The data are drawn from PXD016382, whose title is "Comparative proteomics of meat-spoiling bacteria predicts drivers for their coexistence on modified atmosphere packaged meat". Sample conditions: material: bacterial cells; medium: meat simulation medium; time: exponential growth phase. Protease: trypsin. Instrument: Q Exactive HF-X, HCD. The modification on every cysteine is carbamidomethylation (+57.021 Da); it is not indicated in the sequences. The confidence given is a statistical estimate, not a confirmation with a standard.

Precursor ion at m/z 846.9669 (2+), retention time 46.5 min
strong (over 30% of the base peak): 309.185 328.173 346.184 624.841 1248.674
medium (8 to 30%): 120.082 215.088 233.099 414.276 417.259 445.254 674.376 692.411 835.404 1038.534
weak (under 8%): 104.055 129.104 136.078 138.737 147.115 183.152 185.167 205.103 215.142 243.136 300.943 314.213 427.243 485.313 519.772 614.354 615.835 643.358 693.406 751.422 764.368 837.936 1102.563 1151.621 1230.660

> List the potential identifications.
MTLVPIGTEHEAPGIK
Probability: 99%

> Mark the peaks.
mz,ion
104.055,immonium M
129.104,y1-H2O
147.115,y1
205.103,a2
215.088,b2-H2O
215.142,internal TL
233.099,b2
314.213,internal TLV
328.173,b3-H2O
346.184,b3
414.276,y4
417.259,a4
427.243,b4-H2O
445.254,b4
485.313,y5
519.772,y10++
614.354,y6
615.835,y12-H2O++
624.841,y12++
674.376,y13++
751.422,y7
1038.534,y10
1151.621,y11
1230.660,y12-H2O
1248.674,y12

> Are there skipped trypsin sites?
Zero missed sites.

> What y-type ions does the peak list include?
y1, y4, y5, y6, y7, y10, y11, y12 and y13.